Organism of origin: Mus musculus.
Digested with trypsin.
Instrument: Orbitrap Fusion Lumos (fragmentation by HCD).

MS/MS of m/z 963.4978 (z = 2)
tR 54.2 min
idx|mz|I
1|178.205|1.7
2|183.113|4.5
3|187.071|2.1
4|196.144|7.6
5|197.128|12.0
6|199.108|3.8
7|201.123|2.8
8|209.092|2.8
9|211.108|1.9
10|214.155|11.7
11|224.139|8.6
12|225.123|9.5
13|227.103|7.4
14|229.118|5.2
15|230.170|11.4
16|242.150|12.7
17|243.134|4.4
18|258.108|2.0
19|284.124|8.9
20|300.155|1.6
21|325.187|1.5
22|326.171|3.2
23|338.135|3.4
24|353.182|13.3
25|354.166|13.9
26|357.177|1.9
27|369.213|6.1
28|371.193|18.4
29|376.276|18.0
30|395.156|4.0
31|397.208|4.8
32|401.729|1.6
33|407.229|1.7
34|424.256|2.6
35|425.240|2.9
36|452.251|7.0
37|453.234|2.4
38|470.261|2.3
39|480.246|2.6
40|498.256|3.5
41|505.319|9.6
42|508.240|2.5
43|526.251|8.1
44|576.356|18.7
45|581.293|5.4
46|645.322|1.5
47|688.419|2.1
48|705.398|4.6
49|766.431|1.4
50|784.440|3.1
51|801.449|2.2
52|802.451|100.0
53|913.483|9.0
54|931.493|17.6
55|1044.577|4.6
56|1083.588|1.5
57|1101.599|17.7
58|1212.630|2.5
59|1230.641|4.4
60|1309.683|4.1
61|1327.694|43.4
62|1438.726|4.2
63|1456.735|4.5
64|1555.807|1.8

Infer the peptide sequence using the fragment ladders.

The precursor sits at m/z 963.4978 with charge 2+, so the neutral mass is 1924.981 Da.

Here is the y series, read from the C-terminus and starting from water plus a proton (19.018):
y1 376.276: +357.258 = K(+229.16)
y2 505.319: +129.043 = E
y3 576.356: +71.037 = A
y4 705.398: +129.042 = E
y5 802.451: +97.053 = P
y6 931.493: +129.042 = E
y7 1044.577: +113.084 = L/I
y8 1101.599: +57.022 = G
y9 1230.641: +129.042 = E
y10 1327.694: +97.053 = P
y11 1456.735: +129.041 = E
y12 1555.807: +99.072 = V
How far from the last y ion to MH+? 370.18 = a gap, not read here

Reading the b ions from the N-terminus, with a proton (1.007) as the start:
b2 242.150: +241.143 = maybe L/I + Q; order not shown
b3 371.193: +129.043 = E
b4 470.261: +99.068 = V

Sequence with mass gaps: [gap 241.143]EVEPEGLEPEAEK[+229.1629]. Any L could be I.

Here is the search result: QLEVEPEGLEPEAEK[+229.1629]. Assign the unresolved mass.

241.143 Da is QL, whose residues add up to 241.143.
Calculated mass 1924.983 Da; observed 1924.981 Da.

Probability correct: 99%
Identified fragments:
376.28,y1 +K[+229.1629]
505.32,y2 +E
576.36,y3 +A
705.40,y4 +E
802.45,y5 +P
931.49,y6 +E
1044.58,y7 +L
1101.60,y8 +G
1230.64,y9 +E
1327.69,y10 +P
1456.74,y11 +E
1555.81,y12 +V
242.15,b2 +QL
371.19,b3 +E
470.26,b4 +V
784.44,y5-H2O
913.48,y6-H2O
1083.59,y8-H2O
1212.63,y9-H2O
1309.68,y10-H2O
1438.73,y11-H2O
224.14,b2-H2O
225.12,b2-NH3
353.18,b3-H2O
354.17,b3-NH3
452.25,b4-H2O
453.23,b4-NH3
581.29,b5-H2O
214.16,a2
187.07,internal-EG
199.11,internal-EP-CO
201.12,internal-EV-CO
209.09,internal-EP-H2O
211.11,internal-EV-H2O
227.10,internal-EP
229.12,internal-EV
243.13,internal-LE
284.12,internal-PEG
300.16,internal-EGL
326.17,internal-VEP
397.21,internal-PEGL
526.25,internal-PEGLE
230.17,whole tag